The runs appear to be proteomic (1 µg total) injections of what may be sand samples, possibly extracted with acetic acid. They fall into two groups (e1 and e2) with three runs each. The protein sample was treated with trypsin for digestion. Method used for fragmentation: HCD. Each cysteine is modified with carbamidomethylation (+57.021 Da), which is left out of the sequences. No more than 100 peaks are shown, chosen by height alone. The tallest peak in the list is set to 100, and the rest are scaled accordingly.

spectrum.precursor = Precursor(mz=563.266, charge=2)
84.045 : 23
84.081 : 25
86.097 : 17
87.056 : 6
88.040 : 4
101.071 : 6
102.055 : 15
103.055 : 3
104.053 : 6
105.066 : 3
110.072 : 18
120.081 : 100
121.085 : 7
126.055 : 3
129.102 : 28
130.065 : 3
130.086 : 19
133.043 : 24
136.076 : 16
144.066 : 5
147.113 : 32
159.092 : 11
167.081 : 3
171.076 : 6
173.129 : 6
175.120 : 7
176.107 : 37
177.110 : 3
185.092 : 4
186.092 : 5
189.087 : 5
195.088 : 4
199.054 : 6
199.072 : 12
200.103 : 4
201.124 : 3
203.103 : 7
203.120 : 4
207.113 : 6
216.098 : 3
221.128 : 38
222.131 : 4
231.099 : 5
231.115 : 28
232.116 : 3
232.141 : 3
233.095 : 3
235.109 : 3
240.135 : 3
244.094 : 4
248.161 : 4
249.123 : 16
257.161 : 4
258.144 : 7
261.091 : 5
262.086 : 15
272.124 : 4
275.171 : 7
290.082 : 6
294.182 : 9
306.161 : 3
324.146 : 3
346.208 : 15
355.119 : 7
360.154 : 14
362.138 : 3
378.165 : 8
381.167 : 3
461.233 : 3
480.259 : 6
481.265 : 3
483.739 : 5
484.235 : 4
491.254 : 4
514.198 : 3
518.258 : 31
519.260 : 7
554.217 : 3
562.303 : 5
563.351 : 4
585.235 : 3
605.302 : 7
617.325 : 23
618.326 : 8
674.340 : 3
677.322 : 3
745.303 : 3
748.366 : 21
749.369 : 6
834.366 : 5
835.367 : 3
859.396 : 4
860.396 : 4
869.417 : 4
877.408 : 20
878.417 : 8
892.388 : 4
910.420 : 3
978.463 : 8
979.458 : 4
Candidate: FTEMVGDAQK (99%)
PTMs: none
Intensity explained: 62%
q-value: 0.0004
Order not shown by the fragments: none
Explained peaks: 84.045 is imm E-H2O; 84.081 is imm K-NH3; 88.040 is imm D; 101.071 is imm Q; 102.055 is imm E; 104.053 is imm M; 120.081 is imm F; 121.085 is imm F 13C; 129.102 is y1-H2O; 130.086 is y1-NH3; 147.113 is y1; 200.103 is internal AQ; 203.103 is internal TE-CO; 221.128 is a2; 222.131 is a2 13C; 231.099 is internal TE; 231.115 is b2-H2O; 232.116 is b2-H2O 13C; 233.095 is internal EM-CO; 244.094 is internal GDA; 249.123 is b2; 257.161 is y2-H2O; 258.144 is y2-NH3; 261.091 is internal EM; 272.124 is internal VGD; 275.171 is y2; 346.208 is y3; 360.154 is b3-H2O; 362.138 is internal TEM; 378.165 is b3; 461.233 is y4; 518.258 is y5; 519.260 is y5 13C; 617.325 is y6; 618.326 is y6 13C; 748.366 is y7; 749.369 is y7 13C; 859.396 is y8-H2O; 860.396 is y8-H2O 13C; 877.408 is y8; 878.417 is y8 13C; 978.463 is y9; 979.458 is y9 13C